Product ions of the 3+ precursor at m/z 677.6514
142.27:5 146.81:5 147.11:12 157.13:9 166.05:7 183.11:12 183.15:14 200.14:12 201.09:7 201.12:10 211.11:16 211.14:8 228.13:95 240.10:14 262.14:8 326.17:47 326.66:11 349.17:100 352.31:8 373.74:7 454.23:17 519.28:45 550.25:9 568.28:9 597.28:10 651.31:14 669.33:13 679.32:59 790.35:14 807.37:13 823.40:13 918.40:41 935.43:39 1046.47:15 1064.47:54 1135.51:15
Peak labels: 147.11 [y1]; 183.11 [internal-IS-H2O]; 183.15 [internal-PL-CO]; 200.14 [a2]; 201.09 [internal-AE]; 201.12 [internal-IS]; 211.11 [b2-NH3]; 211.14 [internal-PL]; 228.13 [b2]; 262.14 [y2]; 326.17 [internal-PLD]; 349.17 [y3]; 454.23 [internal-PLDQ]; 519.28 [y5]; 568.28 [internal-PLDQN]; 679.32 [y6]; 790.35 [y7-NH3]; 807.37 [y7]; 918.40 [y8-NH3]; 935.43 [y8]; 1046.47 [y9-H2O]; 1064.47 [y9]; 1135.51 [y10]
Proposed peptide: INPLDQNTAEQQC[+57.0215]GISDK
Posterior probability: 0.99
Molecular formula: C82H135N25O33S
Measured neutral mass: 2029.932 Da
Order not shown by the fragments: I1-N2, P3-T8, G14-I15

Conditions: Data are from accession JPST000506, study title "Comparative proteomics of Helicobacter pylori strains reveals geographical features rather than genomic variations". Recorded for this sample: organism: Helicobacter pylori. Digested with trypsin.